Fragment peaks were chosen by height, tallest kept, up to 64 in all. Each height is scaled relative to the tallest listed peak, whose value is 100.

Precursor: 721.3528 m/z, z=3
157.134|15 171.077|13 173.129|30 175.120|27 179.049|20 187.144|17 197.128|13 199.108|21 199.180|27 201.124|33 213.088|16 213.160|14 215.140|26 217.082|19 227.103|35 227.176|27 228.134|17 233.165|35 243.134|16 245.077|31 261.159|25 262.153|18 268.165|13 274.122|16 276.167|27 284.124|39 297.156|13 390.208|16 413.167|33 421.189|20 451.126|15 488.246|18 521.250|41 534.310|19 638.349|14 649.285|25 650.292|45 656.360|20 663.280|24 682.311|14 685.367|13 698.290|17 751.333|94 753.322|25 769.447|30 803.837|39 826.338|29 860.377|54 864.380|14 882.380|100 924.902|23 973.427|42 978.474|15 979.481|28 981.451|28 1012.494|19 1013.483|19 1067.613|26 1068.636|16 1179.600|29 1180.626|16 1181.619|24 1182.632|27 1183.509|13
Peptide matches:
* LLAETAGLPADEVMTEMQSR	secure
Molecular formula: C90H152N24O33S2 | Calculated mass: 2161.0395 Da | Backbone bonds with an ion: 11 of 19 | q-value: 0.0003 | Protein match: CCT-theta (GL50803_0013500, A8BAU7) | Location: 467-486 | Taxon: Giardia intestinalis | Order taken from the database: A3-G7, P9-E12
Ions assigned: y7 882.380; y6 751.333; y5 650.292; y4 521.250; PAD internal 284.124; PADE internal 413.167; b8 769.447; y8 981.451; a2 199.180; b12 13C 1182.632; b2 227.176; y1 175.120; b12 1181.619; b7 656.360; y2 262.153; y3 390.208; y7-H2O 864.380; b7-H2O 638.349; GLP internal 268.165

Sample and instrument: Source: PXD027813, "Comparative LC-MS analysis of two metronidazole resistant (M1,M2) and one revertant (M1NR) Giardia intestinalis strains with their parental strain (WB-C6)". Organism of origin: Giardia lamblia ATCC 50803. Recorded for this sample: material: trophozoite cells; medium: TYI-S-33; strain: WB-C6; genotype: parental, metronidazole sensitive. Cleavage enzyme: trypsin. Instrument and fragmentation method: Q Exactive Plus, HCD.